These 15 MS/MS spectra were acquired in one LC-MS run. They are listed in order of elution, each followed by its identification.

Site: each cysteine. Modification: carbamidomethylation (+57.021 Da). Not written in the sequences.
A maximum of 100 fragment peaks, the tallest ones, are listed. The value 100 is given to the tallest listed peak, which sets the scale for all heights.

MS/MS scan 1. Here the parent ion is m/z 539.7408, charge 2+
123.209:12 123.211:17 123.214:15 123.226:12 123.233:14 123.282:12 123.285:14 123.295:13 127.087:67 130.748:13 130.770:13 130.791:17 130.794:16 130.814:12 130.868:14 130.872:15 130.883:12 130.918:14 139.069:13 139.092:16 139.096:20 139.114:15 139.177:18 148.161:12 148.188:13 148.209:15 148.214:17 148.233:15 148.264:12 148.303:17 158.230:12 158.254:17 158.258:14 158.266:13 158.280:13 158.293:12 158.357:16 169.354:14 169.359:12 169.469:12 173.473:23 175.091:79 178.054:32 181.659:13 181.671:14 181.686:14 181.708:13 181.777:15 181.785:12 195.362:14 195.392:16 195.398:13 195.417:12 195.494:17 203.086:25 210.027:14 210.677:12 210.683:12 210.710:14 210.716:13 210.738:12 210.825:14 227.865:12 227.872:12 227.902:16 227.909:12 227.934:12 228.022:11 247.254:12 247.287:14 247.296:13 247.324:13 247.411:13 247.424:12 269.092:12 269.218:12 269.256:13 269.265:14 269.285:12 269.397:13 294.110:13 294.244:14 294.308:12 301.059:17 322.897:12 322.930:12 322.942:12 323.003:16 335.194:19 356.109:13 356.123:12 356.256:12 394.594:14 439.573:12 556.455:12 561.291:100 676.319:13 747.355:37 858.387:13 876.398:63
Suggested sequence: AMEADPETSK
Assignment confidence: 99%
Peak annotations: 175.09 = a2; 203.09 = b2; 335.19 = y3; 561.29 = y5; 676.32 = y6; 747.36 = y7; 858.39 = y8-18; 876.40 = y8

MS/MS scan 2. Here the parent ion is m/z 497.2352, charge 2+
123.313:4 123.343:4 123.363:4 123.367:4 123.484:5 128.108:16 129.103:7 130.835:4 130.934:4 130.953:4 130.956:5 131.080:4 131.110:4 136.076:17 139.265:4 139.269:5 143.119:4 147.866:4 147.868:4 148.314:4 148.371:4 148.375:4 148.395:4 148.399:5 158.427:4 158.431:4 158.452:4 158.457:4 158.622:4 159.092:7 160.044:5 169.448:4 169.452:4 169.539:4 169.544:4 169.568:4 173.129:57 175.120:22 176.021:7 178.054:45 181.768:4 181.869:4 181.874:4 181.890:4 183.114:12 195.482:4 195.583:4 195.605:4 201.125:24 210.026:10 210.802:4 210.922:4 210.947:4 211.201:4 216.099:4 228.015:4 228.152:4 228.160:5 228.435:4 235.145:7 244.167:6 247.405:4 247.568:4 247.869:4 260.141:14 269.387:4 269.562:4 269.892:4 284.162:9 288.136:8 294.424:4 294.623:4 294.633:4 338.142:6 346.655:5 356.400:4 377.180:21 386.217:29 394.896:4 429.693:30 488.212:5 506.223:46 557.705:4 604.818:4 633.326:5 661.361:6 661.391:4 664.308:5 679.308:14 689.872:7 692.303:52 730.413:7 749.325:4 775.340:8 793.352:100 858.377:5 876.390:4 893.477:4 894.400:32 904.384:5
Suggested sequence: VTTWESDR
Assignment confidence: 99%
Peak annotations: 159.09 = imm. W; 173.13 = a2; 175.12 = y1; 183.11 = b2-18; 201.13 = b2; 260.14 = int(TW-28); 284.16 = b3-18; 288.14 = int(TW); 338.14 = y5-17^2; 346.66 = y5^2; 377.18 = y3; 488.21 = y4-18; 506.22 = y4; 692.30 = y5; 775.34 = y6-18; 793.35 = y6; 876.39 = y7-18; 894.40 = y7

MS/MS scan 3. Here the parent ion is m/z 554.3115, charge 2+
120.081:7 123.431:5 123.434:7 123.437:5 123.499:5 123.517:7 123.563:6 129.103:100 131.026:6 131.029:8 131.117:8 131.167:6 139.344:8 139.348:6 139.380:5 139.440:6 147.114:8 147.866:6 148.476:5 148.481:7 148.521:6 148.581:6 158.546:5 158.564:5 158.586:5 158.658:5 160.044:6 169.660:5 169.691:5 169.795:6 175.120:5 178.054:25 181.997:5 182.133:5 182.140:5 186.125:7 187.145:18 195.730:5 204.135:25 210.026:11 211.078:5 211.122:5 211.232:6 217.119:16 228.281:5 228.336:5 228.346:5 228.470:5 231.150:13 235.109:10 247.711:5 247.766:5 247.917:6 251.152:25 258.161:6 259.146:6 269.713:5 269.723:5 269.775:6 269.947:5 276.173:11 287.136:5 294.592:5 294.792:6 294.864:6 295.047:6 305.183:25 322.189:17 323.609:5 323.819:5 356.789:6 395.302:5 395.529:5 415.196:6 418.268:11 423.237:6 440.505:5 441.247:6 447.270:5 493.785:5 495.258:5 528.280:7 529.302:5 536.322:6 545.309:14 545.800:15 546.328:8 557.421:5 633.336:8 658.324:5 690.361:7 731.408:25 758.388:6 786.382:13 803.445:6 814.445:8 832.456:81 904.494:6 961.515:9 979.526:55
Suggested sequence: KFTGQQLTGK
Assignment confidence: 99%
Peak annotations: 120.08 = imm. F; 129.10 = y1-18; 147.11 = y1; 186.13 = y2-18; 204.14 = y2; 258.16 = b2-18; 259.15 = b2-17; 276.17 = b2; 287.14 = int(TGQ); 305.18 = y3; 415.20 = int(TGQQ); 418.27 = y4; 529.30 = y5-17; 545.31 = prec-18^2; 545.80 = prec-17^2; 546.33 = y5; 690.36 = b6; 731.41 = y7; 803.45 = b7; 814.45 = y8-18; 832.46 = y8; 904.49 = b8; 961.52 = b9; 979.53 = y9

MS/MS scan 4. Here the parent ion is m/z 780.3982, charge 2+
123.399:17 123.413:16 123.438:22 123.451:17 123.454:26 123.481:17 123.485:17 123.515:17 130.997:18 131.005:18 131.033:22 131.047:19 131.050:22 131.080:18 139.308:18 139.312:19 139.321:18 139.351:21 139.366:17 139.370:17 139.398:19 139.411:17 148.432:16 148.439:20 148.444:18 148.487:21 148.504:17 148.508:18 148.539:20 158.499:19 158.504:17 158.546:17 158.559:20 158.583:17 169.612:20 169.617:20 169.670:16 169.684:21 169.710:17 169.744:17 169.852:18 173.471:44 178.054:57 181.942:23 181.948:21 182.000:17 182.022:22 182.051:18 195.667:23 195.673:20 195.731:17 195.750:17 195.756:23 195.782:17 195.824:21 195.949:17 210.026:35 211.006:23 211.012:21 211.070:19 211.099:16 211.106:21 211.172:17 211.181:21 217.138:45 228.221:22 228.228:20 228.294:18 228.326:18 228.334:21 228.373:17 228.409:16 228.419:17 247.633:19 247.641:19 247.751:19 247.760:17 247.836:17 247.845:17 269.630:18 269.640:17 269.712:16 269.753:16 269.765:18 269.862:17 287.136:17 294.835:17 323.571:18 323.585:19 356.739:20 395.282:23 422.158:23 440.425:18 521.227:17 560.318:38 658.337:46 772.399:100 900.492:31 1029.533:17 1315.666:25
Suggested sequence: MITGQEKPDNGTIR
Assignment confidence: 90%
Peak annotations: 217.14 = a2; 560.32 = y5; 658.34 = y12^2; 772.40 = y7; 900.49 = y8; 1029.53 = y9; 1315.67 = y12

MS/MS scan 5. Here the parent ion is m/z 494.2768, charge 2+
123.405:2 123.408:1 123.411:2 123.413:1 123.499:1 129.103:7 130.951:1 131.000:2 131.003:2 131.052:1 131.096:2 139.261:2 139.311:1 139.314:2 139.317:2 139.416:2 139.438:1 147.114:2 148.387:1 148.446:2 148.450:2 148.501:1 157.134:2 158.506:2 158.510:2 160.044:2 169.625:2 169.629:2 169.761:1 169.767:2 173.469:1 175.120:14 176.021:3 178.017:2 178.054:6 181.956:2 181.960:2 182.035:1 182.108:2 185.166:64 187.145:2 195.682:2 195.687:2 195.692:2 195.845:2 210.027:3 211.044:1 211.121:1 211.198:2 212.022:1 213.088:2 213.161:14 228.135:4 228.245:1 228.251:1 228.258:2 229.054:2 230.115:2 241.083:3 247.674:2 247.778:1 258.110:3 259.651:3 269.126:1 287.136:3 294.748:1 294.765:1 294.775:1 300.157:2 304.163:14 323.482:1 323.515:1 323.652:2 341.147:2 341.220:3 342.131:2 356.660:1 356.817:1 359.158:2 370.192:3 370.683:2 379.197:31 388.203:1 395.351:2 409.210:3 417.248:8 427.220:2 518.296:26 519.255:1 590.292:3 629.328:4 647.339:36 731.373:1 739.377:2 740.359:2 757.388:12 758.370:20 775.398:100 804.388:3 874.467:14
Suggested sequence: LVQETIER
Assignment confidence: 99%
Peak annotations: 175.12 = y1; 185.17 = a2; 213.16 = b2; 228.14 = int(VQ); 230.12 = int(QE-28); 258.11 = int(QE); 259.65 = y4^2; 287.14 = y2-17; 304.16 = y2; 341.15 = int(QET-18); 341.22 = b3; 359.16 = int(QET); 379.20 = y6-18^2; 388.20 = y6^2; 417.25 = y3; 518.30 = y4; 629.33 = y5-18; 647.34 = y5; 757.39 = y6-18; 758.37 = y6-17; 775.40 = y6; 874.47 = y7

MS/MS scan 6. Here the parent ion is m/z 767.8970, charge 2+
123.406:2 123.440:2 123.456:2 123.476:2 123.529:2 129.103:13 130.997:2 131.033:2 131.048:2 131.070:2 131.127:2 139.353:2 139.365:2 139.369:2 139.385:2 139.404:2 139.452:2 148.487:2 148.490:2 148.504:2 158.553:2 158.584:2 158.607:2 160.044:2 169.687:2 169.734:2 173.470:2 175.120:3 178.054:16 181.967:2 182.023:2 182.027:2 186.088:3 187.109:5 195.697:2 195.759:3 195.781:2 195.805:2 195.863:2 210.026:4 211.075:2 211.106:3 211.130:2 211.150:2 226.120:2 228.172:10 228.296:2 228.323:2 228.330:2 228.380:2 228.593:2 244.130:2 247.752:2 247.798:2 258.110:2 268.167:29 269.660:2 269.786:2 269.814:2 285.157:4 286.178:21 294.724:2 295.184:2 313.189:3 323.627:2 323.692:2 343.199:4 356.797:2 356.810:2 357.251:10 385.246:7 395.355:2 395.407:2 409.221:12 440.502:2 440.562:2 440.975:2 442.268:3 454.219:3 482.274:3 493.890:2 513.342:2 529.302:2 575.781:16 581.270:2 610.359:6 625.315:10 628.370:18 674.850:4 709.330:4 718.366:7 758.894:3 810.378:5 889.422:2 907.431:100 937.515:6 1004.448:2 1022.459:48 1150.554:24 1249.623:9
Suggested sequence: VSVVKDPTGAGDAYR
Assignment confidence: 99%
Peak annotations: 175.12 = y1; 186.09 = int(GAG); 187.11 = b2; 228.17 = int(VK); 244.13 = int(KD); 268.17 = b3-18; 286.18 = b3; 343.20 = int(VKD); 357.25 = a4; 385.25 = b4; 409.22 = y3; 442.27 = int(VVKD); 454.22 = y9^2; 513.34 = b5; 575.78 = y11^2; 581.27 = y5; 610.36 = b6-18; 625.32 = y12^2; 628.37 = b6; 674.85 = y13^2; 709.33 = y7; 718.37 = y14^2; 758.89 = prec-18^2; 810.38 = y8; 889.42 = y9-18; 907.43 = y9; 1004.45 = y10-18; 1022.46 = y10; 1150.55 = y11; 1249.62 = y12

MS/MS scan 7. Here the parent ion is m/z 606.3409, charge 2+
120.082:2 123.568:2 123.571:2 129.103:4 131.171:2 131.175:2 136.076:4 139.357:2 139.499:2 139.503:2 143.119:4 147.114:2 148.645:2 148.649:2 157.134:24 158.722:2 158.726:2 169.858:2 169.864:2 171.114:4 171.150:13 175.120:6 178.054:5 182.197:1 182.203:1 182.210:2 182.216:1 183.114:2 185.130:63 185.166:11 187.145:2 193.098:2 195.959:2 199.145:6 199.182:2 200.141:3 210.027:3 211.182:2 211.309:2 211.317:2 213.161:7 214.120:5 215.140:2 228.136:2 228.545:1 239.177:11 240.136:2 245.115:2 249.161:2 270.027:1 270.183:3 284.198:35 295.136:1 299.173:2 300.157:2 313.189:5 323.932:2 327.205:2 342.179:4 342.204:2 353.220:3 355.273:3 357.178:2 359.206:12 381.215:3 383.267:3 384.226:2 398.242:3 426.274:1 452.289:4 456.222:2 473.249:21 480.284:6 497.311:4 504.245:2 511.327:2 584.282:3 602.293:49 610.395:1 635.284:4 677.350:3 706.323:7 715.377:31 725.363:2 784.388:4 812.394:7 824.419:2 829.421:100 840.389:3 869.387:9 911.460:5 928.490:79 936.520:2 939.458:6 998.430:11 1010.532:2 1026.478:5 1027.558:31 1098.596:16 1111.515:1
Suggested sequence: IAVVNIENPSR
Assignment confidence: 99%
Peak annotations: 143.12 = int(AV-28); 157.13 = a2; 171.11 = int(AV); 171.15 = int(VV-28); 175.12 = y1; 185.13 = b2; 199.15 = int(VV); 200.14 = int(NI-28); 214.12 = int(VN); 228.14 = int(NI); 270.18 = int(AVV); 284.20 = b3; 313.19 = int(VVN); 327.21 = int(VNI); 342.18 = y3-17; 355.27 = a4; 357.18 = int(NIE); 359.21 = y3; 383.27 = b4; 384.23 = int(AVVN); 426.27 = int(VVNI); 456.22 = y4-17; 473.25 = y4; 480.28 = b5-17; 497.31 = b5; 584.28 = y5-18; 602.29 = y5; 610.40 = b6; 715.38 = y6; 812.39 = y7-17; 829.42 = y7; 911.46 = y8-17; 928.49 = y8; 1010.53 = y9-17; 1027.56 = y9; 1098.60 = y10

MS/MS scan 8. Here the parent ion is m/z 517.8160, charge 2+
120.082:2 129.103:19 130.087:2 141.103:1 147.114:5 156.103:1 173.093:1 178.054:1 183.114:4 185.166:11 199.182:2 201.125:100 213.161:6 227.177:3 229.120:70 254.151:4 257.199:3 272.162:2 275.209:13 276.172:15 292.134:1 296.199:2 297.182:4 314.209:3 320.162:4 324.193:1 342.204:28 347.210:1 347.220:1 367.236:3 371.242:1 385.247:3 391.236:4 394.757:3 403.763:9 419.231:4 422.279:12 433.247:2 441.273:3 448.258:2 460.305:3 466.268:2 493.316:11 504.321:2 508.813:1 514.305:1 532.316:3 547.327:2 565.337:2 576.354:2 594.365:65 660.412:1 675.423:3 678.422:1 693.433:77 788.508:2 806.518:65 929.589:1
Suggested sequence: DLLVTAFKK
Assignment confidence: 99%
Peak annotations: 120.08 = imm. F; 129.10 = y1-18; 130.09 = y1-17; 147.11 = y1; 173.09 = int(TA); 185.17 = int(LV-28); 199.18 = int(LL-28); 201.13 = a2; 213.16 = int(LV); 227.18 = int(LL); 229.12 = b2; 254.15 = int(VTA-18); 257.20 = y2-18; 272.16 = int(VTA); 275.21 = y2; 276.17 = int(FK); 314.21 = a3; 320.16 = int(TAF); 324.19 = b3-18; 342.20 = b3; 347.21 = int(AFK); 347.22 = y6^2; 385.25 = int(LVTA); 394.76 = y7-18^2; 403.76 = y7^2; 419.23 = int(VTAF); 422.28 = y3; 441.27 = b4; 448.26 = int(TAFK); 460.31 = y8^2; 493.32 = y4; 508.81 = prec-18^2; 576.35 = y5-18; 594.37 = y5; 675.42 = y6-18; 693.43 = y6; 788.51 = y7-18; 806.52 = y7

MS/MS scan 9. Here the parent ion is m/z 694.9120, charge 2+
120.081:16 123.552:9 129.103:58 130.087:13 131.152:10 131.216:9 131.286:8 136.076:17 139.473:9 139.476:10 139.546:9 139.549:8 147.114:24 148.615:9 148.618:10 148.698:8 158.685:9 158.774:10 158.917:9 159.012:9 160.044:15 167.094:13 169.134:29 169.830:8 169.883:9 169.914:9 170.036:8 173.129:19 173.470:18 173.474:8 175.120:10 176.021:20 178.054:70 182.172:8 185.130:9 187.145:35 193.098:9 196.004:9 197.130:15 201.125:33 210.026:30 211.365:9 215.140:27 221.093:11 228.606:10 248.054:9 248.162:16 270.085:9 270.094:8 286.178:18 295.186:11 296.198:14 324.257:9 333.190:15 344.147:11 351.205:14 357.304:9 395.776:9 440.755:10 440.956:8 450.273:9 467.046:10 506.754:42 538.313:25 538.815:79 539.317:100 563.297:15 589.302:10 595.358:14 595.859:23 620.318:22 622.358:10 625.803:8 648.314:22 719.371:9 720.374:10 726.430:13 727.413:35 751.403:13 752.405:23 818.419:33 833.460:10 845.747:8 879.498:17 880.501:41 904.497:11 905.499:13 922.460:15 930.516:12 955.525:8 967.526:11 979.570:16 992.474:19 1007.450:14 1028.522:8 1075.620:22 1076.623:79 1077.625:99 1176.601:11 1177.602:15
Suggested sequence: LSIPVKETAVGFK
Assignment confidence: 99%
Peak annotations: 120.08 = imm. F; 129.10 = y1-18; 130.09 = y1-17; 147.11 = y1; 173.13 = a2; 201.13 = b2; 296.20 = b3-18; 351.21 = y3; 450.27 = y4; 538.31 = y10^2; 539.32 = b11-18^2; 622.36 = y6; 751.40 = y7; 879.50 = y8; 1075.62 = y10

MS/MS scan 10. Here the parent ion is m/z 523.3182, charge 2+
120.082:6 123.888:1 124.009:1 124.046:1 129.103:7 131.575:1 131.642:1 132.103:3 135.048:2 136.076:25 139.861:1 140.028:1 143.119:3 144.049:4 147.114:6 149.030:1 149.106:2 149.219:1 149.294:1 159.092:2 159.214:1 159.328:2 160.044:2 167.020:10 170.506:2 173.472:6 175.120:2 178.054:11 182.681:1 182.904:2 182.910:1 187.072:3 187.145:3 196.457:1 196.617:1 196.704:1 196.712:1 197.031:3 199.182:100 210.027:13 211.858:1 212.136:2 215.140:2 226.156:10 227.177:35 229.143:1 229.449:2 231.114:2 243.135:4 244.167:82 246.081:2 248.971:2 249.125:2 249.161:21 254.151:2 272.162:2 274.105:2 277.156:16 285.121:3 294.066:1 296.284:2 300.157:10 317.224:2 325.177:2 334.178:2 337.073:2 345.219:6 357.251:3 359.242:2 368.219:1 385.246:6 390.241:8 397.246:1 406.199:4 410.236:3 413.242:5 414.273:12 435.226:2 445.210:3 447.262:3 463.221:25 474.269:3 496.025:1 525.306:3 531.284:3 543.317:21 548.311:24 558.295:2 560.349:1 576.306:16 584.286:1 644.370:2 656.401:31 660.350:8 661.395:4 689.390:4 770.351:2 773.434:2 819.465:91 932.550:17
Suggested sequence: LLYLEGIPK
Assignment confidence: 99%
Peak annotations: 129.10 = y1-18; 136.08 = imm. Y; 147.11 = y1; 187.07 = int(EG); 199.18 = a2; 215.14 = int(LE-28); 226.16 = y2-18; 227.18 = b2; 243.14 = int(LE); 244.17 = y2; 249.16 = int(LY-28); 272.16 = y5^2; 277.16 = int(LY); 300.16 = int(LEG); 357.25 = y3; 390.24 = b3; 397.25 = y4-17; 406.20 = int(YLE); 410.24 = y7^2; 413.24 = int(LEGI); 414.27 = y4; 463.22 = int(YLEG); 525.31 = y5-18; 543.32 = y5; 656.40 = y6; 661.40 = a6; 689.39 = b6; 819.47 = y7; 932.55 = y8

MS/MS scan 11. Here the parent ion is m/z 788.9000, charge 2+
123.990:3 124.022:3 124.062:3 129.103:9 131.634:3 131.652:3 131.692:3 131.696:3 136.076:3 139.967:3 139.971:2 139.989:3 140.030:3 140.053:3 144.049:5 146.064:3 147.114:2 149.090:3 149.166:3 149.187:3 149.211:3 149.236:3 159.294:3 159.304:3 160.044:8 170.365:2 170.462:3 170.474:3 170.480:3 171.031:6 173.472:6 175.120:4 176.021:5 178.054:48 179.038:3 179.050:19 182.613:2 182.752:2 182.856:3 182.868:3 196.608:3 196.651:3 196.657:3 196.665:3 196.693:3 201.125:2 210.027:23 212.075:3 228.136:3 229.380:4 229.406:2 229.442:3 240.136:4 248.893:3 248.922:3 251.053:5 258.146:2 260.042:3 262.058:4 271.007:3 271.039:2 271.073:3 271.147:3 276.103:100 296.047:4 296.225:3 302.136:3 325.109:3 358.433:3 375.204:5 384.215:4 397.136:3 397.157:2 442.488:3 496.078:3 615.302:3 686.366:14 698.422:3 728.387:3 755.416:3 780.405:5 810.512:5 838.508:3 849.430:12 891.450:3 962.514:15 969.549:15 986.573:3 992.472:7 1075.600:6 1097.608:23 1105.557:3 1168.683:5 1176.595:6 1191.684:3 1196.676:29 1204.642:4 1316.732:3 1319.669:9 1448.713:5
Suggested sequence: KEDEILYPWIDR
Assignment confidence: 90%
Peak annotations: 136.08 = imm. Y; 175.12 = y1; 240.14 = b2-18; 258.15 = b2; 615.30 = b5; 686.37 = y5; 728.39 = b6; 849.43 = y6; 891.45 = b7; 962.51 = y7; 1075.60 = y8; 1204.64 = y9; 1319.67 = y10; 1448.71 = y11

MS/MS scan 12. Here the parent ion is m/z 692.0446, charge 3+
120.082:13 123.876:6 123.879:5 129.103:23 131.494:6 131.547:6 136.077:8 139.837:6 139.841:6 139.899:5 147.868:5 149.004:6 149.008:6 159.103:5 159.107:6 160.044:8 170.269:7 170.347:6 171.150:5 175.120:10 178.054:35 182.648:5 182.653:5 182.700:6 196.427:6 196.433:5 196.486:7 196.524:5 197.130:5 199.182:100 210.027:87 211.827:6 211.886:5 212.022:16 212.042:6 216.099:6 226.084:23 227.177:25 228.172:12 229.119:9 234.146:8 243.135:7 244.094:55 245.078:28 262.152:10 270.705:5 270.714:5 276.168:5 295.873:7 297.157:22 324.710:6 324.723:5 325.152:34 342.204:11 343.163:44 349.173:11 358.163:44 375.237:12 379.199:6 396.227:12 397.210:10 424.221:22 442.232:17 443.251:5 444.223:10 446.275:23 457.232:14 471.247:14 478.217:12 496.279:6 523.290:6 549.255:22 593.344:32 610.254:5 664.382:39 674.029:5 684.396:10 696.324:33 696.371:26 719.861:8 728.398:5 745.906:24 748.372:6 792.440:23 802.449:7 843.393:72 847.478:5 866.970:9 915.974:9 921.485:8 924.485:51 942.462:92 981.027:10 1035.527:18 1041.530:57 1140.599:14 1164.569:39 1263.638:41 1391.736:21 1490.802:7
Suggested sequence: IIDEIVKVENEQAFALSR
Assignment confidence: 99%
Peak annotations: 120.08 = imm. F; 175.12 = y1; 199.18 = a2; 227.18 = b2; 262.15 = y2; 325.15 = int(VEN-18); 342.20 = b3; 343.16 = int(VEN); 358.16 = int(IDE); 375.24 = y3; 443.25 = a4; 446.28 = y4; 457.23 = int(DEIV); 471.25 = b4; 593.34 = y5; 664.38 = y6; 696.37 = y12^2; 745.91 = y13^2; 792.44 = y7; 802.45 = y14^2; 866.97 = y15^2; 915.97 = y16-17^2; 921.49 = y8; 924.49 = y16^2; 981.03 = y17^2; 1035.53 = y9; 1164.57 = y10; 1263.64 = y11; 1391.74 = y12; 1490.80 = y13

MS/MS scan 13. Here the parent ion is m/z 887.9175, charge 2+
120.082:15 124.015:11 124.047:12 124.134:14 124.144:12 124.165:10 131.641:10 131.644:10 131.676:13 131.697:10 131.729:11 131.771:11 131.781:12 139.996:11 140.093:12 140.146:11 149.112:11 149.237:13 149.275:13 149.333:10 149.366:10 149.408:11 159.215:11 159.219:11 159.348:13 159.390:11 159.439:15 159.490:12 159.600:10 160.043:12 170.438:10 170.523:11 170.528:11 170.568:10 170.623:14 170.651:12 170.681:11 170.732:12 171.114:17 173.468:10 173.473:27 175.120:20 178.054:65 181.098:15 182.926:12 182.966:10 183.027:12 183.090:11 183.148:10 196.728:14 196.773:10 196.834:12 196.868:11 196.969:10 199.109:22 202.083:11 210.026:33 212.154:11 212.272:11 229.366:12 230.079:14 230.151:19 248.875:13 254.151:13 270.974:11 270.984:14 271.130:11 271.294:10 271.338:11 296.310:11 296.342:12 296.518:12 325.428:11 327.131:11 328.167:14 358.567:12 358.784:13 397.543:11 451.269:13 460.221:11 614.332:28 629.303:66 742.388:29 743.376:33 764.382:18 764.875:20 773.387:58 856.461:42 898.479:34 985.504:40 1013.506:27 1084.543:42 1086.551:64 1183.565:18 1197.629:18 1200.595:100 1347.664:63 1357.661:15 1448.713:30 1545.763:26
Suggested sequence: NDPTFNTELEYYLR
Assignment confidence: 99%
Peak annotations: 120.08 = imm. F; 175.12 = y1; 202.08 = a2; 230.08 = b2; 327.13 = b3; 451.27 = y3; 460.22 = int(PTFN); 614.33 = y4; 743.38 = y5; 764.38 = y12-18^2; 764.88 = y12-17^2; 773.39 = y12^2; 856.46 = y6; 985.50 = y7; 1086.55 = y8; 1183.57 = y9-17; 1200.60 = y9; 1347.66 = y10; 1448.71 = y11; 1545.76 = y12
Likely interfering peptide: ASIFCIADGVLPGNEGR (2+), giving 629.30 = y6; 742.39 = y7; 898.48 = y9; 1013.51 = y10; 1084.54 = y11; 1197.63 = y12; 1357.66 = y13

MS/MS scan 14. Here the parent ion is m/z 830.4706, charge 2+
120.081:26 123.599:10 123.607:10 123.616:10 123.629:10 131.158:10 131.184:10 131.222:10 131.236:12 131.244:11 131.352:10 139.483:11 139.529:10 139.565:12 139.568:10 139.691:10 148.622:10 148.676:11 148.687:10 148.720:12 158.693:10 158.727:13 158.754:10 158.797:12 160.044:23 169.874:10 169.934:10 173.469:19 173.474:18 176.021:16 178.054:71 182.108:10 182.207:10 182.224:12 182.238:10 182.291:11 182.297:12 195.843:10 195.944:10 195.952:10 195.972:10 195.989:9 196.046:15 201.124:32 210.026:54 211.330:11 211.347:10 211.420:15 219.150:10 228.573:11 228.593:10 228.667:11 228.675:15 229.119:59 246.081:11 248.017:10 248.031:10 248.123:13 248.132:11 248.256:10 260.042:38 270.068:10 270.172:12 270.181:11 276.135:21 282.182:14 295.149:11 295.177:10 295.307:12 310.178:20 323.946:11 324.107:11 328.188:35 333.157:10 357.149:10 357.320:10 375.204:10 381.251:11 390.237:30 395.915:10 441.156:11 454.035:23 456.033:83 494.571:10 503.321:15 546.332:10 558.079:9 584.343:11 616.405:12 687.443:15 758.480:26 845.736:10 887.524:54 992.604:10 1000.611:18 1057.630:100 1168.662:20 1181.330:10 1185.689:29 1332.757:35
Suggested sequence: EVVFQGIEAALITAAK
Assignment confidence: 99%
Peak annotations: 120.08 = imm. F; 201.12 = a2; 229.12 = b2; 310.18 = b3-18; 328.19 = b3; 333.16 = int(FQG); 375.20 = int(VFQ); 390.24 = y4; 503.32 = y5; 584.34 = y12-18^2; 616.41 = y6; 687.44 = y7; 758.48 = y8; 887.52 = y9; 1000.61 = y10; 1057.63 = y11; 1168.66 = y12-17; 1185.69 = y12; 1332.76 = y13

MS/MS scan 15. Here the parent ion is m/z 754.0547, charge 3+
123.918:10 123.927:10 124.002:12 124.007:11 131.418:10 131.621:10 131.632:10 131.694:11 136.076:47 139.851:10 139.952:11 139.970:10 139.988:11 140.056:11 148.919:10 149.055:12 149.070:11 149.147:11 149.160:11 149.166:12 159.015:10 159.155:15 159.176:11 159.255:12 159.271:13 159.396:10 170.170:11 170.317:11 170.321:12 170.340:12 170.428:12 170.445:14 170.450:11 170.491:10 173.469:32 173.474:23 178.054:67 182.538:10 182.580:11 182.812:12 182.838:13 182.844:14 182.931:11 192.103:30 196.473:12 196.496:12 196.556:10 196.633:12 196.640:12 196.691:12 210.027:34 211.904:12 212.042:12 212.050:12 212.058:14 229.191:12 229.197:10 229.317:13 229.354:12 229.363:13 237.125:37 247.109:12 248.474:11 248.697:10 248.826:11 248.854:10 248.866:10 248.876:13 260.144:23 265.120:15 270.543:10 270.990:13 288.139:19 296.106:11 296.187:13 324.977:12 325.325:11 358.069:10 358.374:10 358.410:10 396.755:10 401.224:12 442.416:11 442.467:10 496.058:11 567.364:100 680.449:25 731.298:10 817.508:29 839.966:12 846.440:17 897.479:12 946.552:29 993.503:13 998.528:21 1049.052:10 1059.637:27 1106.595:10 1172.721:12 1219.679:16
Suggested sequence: YTTTDDVEYIIEHLPPVVR
Assignment confidence: 99%
Peak annotations: 136.08 = imm. Y; 237.13 = a2; 247.11 = b2-18; 265.12 = b2; 567.36 = y5; 680.45 = y6; 817.51 = y7; 839.97 = y14^2; 897.48 = y15^2; 946.55 = y8; 998.53 = y17^2; 1049.05 = y18^2; 1059.64 = y9; 1172.72 = y10

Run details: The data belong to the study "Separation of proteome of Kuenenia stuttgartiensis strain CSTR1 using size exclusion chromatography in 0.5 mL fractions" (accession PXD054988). This sample is of Candidatus Kuenenia stuttgartensis origin. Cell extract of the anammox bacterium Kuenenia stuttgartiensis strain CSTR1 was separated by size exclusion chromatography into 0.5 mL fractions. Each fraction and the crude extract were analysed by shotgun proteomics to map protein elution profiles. Recorded for this sample: run type: fraction series; strain: CSTR1; material: cell extract; extract: size exclusion fraction F18 (0.5 mL); fraction: F18. Proteins were proteolysed with trypsin. Acquisition: HCD on Orbitrap Fusion.